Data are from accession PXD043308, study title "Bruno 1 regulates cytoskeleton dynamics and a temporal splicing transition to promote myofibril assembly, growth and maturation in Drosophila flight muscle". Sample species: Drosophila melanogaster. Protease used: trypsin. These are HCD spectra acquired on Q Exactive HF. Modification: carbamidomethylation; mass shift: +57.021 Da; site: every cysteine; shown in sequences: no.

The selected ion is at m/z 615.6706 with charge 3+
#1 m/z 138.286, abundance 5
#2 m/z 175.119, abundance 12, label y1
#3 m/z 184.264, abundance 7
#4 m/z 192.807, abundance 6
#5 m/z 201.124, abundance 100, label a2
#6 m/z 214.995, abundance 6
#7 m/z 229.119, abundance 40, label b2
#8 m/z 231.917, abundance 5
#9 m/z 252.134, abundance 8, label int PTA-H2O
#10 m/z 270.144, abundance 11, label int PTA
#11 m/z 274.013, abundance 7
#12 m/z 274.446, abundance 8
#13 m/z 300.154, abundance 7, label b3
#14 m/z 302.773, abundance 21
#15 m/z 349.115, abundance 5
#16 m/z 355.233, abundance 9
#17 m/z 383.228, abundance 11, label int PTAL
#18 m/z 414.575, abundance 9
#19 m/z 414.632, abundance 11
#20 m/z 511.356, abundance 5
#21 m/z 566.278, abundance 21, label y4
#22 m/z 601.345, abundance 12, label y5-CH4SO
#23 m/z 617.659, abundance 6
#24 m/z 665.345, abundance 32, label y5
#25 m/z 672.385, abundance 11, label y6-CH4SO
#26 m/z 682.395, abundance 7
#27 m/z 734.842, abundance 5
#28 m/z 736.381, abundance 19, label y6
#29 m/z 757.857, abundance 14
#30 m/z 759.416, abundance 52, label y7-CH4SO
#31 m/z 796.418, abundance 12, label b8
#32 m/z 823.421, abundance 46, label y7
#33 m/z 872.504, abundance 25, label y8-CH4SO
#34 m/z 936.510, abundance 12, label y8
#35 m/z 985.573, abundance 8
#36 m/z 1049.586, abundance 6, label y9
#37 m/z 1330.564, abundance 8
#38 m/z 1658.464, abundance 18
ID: DLANPTALLLSAVM[Oxidation]MLR
Match probability: 50%
Runners-up: DLANPTALLLSAVMM[Oxidation]LR, 50%
Organism: Drosophila melanogaster